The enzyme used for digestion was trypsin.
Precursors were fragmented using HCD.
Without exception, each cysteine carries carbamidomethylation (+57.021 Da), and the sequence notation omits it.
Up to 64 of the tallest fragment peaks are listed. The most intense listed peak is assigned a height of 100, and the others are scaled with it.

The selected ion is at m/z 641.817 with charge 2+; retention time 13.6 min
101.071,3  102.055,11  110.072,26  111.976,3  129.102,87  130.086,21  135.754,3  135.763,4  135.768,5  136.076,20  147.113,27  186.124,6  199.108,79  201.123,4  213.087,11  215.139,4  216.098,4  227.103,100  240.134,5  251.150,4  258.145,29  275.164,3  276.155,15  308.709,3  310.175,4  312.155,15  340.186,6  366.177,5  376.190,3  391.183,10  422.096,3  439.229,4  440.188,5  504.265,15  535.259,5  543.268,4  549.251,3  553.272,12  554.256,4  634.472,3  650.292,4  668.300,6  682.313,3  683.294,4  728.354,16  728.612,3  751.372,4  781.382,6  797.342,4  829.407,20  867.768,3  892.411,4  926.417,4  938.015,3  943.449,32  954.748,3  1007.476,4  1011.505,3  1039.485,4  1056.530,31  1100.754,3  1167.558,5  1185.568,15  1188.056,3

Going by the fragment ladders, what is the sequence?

Precursor m/z 641.817, charge 2+, neutral mass 1281.619 Da.

y ions: C-terminus first, starting mass water plus a proton (19.018):
y1 147.113: +128.095 = K
y2 276.155: +129.042 = E
y3 391.183: +115.028 = D
y4 504.265: +113.082 = L/I
y6 728.354: +224.089 = a gap consistent with H + S
y7 829.407: +101.053 = T
y8 943.449: +114.042 = N
y9 1056.530: +113.081 = L/I
y10 1185.568: +129.038 = E
Last y ion to MH+: 97.06 = P

From a start of one proton (1.007), the b ions read from the N-terminal end:
b2 227.103: +226.096 = a gap consistent with E + P
b3 340.186: +113.083 = L/I
b? 1007.476: +667.290 = residues left unassigned
Going from the last b ion to the whole peptide (MH+ minus water): 257.14 = a gap consistent with E + K, or R + T

Combined: PELNT[224.089 Da]LDEK. These steps give only the mass of each gap. Any L could be I.

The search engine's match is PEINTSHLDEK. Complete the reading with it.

SH weighs 224.091, for the gap of 224.089.
Whole peptide: calculated 1281.620 Da, measured 1281.619.

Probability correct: 99%
Assignments: 102.06 (Imm-E); 110.07 (Imm-H); 129.10 (y1-H2O); 130.09 (y1-NH3); 147.11 (y1); 199.11 (a2); 216.10 (internal NT); 227.10 (b2); 251.15 (internal HL); 258.15 (y2-H2O); 276.16 (y2); 312.16 (y5-H2O^2); 340.19 (b3); 366.18 (internal HLD); 391.18 (y3); 439.23 (internal TSHL); 440.19 (internal NTSH); 504.27 (y4); 728.35 (y6); 829.41 (y7); 926.42 (y8-NH3); 943.45 (y8); 1007.48 (b9); 1056.53 (y9); 1167.56 (y10-H2O); 1185.57 (y10)